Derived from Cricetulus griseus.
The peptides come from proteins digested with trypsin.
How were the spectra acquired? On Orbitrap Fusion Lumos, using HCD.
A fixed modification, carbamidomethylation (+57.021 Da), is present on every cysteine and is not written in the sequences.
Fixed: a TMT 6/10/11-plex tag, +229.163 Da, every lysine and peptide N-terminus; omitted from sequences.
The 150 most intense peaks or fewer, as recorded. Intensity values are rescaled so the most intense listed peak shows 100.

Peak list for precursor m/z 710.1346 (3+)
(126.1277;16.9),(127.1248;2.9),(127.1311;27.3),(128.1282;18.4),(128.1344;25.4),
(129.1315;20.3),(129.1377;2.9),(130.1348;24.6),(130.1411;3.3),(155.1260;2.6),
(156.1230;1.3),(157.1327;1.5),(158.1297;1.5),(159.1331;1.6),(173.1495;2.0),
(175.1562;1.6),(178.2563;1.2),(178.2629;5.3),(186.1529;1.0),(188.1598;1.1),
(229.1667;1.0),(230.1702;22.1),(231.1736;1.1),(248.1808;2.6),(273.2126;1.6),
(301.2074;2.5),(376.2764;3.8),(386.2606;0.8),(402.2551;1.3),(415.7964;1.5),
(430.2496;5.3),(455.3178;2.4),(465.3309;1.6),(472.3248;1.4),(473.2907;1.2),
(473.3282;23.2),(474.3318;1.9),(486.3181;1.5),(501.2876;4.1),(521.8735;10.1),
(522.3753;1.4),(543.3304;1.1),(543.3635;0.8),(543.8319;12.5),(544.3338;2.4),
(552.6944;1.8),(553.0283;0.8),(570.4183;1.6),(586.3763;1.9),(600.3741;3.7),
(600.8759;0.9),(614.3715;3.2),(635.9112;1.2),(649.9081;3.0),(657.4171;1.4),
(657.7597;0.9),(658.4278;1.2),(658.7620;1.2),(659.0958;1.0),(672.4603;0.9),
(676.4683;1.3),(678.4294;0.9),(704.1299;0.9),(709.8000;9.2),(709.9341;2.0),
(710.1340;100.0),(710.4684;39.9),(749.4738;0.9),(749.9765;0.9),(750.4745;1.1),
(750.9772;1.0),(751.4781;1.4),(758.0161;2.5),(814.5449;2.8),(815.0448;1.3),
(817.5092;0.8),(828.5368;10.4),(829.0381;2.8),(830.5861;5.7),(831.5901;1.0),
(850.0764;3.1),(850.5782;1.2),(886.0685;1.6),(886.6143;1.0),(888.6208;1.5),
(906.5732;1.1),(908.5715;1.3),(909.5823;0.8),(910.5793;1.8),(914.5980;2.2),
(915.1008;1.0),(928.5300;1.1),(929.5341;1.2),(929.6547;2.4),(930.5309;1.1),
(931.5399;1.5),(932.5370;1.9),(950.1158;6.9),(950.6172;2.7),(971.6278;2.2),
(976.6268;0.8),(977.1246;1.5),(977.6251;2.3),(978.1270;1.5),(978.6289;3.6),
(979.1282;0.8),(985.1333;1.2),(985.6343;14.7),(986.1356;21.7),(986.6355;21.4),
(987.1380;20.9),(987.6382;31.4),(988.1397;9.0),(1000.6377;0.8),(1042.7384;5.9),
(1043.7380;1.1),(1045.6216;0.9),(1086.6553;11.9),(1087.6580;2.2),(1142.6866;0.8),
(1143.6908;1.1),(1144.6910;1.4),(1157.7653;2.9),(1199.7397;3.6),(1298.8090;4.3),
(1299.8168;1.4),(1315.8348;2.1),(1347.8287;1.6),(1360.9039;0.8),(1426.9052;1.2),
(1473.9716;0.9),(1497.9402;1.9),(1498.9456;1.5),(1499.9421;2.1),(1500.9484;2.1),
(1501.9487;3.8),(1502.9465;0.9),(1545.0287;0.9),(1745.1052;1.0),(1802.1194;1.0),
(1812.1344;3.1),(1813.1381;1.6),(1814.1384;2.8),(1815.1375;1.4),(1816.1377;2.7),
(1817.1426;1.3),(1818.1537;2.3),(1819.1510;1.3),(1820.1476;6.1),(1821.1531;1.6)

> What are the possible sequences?
AEAIKDLVKPK, probability 99%

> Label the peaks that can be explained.
710.1340: precursor+++
710.4684: precursor+++ isotope
127.1311: reporter ion
128.1344: reporter ion
130.1348: reporter ion
473.3282: y2+
230.1702: cleaved tag
129.1315: reporter ion
128.1282: reporter ion
126.1277: reporter ion
543.8319: b6++
1086.6553: b6+
828.5368: b9++
521.8735: y5++
1042.7384: y5+
830.5861: y3+
430.2496: b2+
1298.8090: b8+
501.2876: b3+
376.2764: y1+
600.3741: b7++
1199.7397: b7+
130.1411: reporter ion
614.3715: b4+
850.0764: y9++
649.9081: b8++
127.1248: reporter ion
129.1377: reporter ion
1157.7653: y6+
829.0381: b9++ isotope
301.2074: b1+
758.0161: y7++
455.3178: y2-H2O+
544.3338: b6++ isotope
929.6547: y4+
1087.6580: b6+ isotope
971.6278: b5+
914.5980: y10++
586.3763: a4+
474.3318: y2+ isotope
465.3309: y4++
570.4183: LVK internal
273.2126: a1+
415.7964: y3++
486.3181: b5++
522.3753: y5++ isotope
1299.8168: b8+ isotope
657.4171: AIKD internal
402.2551: a2+
473.2907: a3+
850.5782: y9++ isotope
231.1736: cleaved tag isotope
1043.7380: y5+ isotope
831.5901: y3+ isotope
915.1008: y10++ isotope
704.1299: precursor-H2O+++
600.8759: b7++ isotope

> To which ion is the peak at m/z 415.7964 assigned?
The peak at m/z 415.7964 belongs to y3++, i.e. the last 3 residues (KPK), charge 2+.

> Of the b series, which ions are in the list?
b1, b2, b3, b4, b5, b6, b7, b8 and b9.